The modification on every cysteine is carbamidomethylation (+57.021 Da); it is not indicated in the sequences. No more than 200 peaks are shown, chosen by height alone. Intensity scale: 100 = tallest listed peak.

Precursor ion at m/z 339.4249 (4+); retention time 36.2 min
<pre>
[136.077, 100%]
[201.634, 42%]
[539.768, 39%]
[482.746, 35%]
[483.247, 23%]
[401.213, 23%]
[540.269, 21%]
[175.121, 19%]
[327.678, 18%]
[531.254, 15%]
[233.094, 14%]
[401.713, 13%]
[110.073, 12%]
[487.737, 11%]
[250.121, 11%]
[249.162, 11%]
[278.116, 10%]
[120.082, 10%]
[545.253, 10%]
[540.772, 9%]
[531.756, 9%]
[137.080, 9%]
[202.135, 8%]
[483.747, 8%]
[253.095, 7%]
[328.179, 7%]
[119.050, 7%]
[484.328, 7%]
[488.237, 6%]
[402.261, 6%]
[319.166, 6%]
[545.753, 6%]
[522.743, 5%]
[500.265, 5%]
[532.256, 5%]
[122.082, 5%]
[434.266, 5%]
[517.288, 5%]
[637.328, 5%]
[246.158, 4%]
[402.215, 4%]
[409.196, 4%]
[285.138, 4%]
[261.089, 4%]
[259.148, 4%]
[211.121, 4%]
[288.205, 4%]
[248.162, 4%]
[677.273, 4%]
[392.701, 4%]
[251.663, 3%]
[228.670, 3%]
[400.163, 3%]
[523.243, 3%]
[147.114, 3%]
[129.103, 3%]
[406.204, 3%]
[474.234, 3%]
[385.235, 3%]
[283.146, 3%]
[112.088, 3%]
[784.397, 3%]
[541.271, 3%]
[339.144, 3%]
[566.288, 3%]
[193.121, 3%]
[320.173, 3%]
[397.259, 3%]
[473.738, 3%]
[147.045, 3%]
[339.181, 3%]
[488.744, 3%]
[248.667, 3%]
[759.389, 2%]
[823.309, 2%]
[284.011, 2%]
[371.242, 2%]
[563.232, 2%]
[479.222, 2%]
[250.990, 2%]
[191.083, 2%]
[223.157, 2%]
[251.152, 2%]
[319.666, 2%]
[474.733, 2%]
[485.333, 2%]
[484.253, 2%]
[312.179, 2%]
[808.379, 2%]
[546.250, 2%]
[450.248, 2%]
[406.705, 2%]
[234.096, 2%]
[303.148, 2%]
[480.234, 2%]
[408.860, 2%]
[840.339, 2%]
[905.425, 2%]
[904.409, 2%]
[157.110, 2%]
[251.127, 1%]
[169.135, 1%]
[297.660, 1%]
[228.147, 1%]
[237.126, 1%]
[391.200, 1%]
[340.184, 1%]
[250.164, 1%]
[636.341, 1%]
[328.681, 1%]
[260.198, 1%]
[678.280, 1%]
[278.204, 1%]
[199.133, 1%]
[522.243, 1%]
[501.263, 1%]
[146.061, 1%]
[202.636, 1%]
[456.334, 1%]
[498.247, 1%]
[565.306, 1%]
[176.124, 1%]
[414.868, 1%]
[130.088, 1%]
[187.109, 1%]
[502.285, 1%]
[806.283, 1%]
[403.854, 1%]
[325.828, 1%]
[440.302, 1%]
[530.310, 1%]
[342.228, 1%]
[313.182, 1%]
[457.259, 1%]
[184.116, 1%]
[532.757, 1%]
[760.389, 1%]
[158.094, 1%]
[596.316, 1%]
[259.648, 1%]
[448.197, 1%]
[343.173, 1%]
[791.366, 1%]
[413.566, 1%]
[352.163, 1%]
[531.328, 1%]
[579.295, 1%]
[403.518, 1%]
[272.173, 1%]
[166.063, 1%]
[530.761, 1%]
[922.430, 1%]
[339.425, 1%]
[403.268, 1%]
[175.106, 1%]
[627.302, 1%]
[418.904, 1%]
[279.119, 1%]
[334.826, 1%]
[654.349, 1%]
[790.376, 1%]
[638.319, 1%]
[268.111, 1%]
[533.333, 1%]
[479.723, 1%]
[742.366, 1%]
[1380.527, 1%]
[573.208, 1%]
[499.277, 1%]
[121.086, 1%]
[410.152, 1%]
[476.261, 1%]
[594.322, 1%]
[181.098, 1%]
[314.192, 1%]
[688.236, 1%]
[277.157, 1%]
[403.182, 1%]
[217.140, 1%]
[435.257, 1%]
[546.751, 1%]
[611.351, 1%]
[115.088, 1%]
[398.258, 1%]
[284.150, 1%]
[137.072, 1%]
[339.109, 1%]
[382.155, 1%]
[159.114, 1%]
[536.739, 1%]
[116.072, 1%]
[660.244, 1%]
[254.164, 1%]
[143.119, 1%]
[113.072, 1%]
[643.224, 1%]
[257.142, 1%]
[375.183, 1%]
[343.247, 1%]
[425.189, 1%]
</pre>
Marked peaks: 110.073 is imm. H, 112.088 is imm. R-NH3, 120.082 is imm. F, 121.086 is imm. F iso1, 136.077 is imm. Y, 137.080 is imm. Y iso1, 157.110 is y1-H2O, 158.094 is y1-NH3, 175.121 is y1, 176.124 is y1 iso1, 193.121 is y3-NH3^2+, 201.634 is y3^2+, 202.135 is y3^2+ iso1, 202.636 is y3^2+ iso2, 228.147 is AR internal, 249.162 is a2, 250.121 is YN-CO internal, 250.164 is a2 iso1, 251.127 is YN-CO internal iso1, 253.095 is HD internal, 257.142 is FH-CO internal, 259.148 is y4^2+, 259.648 is y4^2+ iso1, 277.157 is b2, 278.116 is YN internal, 279.119 is YN internal iso1, 285.138 is FH internal, 319.166 is y5-NH3^2+, 319.666 is y5-NH3^2+ iso1, 327.678 is y5^2+, 328.179 is y5^2+ iso1, 328.681 is y5^2+ iso2, 339.425 is parent^4+, 343.173 is DAR internal, 385.235 is y3-NH3, 391.200 is b3, 392.701 is y6-NH3^2+, 400.163 is FHD internal, 401.213 is y6^2+, 401.713 is y6^2+ iso1, 402.215 is y6^2+ iso2, 402.261 is y3, 403.268 is y3 iso1, 425.189 is NYF internal, 473.738 is y7-H2O^2+, 474.234 is y7-NH3^2+, 474.733 is y7-NH3^2+ iso1, 480.234 is HDAR internal, 482.746 is y7^2+, 483.247 is y7^2+ iso1, 483.747 is y7^2+ iso2, 484.253 is y7^2+ iso3, 499.277 is y4-H2O, 500.265 is y4-NH3, 517.288 is y4, 530.761 is y8-H2O^2+, 531.254 is y8-NH3^2+, 531.756 is y8-NH3^2+ iso1, 532.256 is y8-NH3^2+ iso2, 532.757 is y8-NH3^2+ iso3, 539.768 is y8^2+, 540.269 is y8^2+ iso1, 540.772 is y8^2+ iso2, 541.271 is y8^2+ iso3, 563.232 is YFHD internal, 636.341 is y5-H2O, 637.328 is y5-NH3, 654.349 is y5, 784.397 is y6-NH3
Possible sequences:
* LYNYFHDARR, very strong, 99%
Modified residues: none
Chemical formula: C62H87N19O16
Error: +9.3 ppm
Bonds covered: 7 of 9
From protein: Aurora kinase C (AURKC, Q9UQB9)
Location: 106-115
Protein's organism: Homo sapiens
Neutral mass: 1353.670 Da

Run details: Source species: Homo sapiens. Proteins were digested with trypsin. Which fragmentation method? HCD.